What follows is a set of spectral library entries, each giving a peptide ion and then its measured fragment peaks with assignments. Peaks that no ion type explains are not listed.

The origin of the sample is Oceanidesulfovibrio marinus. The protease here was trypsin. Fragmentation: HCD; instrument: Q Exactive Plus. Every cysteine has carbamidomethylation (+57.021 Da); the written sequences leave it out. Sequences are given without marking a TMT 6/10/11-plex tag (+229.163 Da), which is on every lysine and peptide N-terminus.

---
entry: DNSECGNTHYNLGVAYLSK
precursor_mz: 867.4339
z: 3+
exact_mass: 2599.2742
masses: [110.071, 230.170, 345.196, 376.274, 463.307, 576.391, 613.756, 622.761, 675.314, 704.293, 739.454, 752.805, 761.314, 810.491, 817.856, 837.854, 846.367, 861.428, 861.758, 887.389, 895.901, 909.558, 931.419, 966.580, 1006.408, 1012.949, 1079.665, 1089.449, 1107.456, 1193.707, 1356.769]
heights: [76, 22, 11, 29, 64, 54, 19, 80, 16, 55, 62, 11, 100, 94, 55, 11, 62, 8, 26, 9, 34, 22, 29, 82, 19, 8, 26, 8, 35, 34, 19]
label: ["imm(H)", "tag ion", "b1", "y1", "y2", "y3", "b9-H2O++", "b9++", "b4", "b10++", "y4", "b11-NH3++", "b11++", "y5", "b12++", "b13-NH3++", "b13++", "precursor-H2O+++", "precursor-NH3+++", "b14-NH3++", "b14++", "y6", "b15++", "y7", "b7", "b16++", "y8", "b8-H2O", "b8", "y9", "y10"]
Confidence: 99%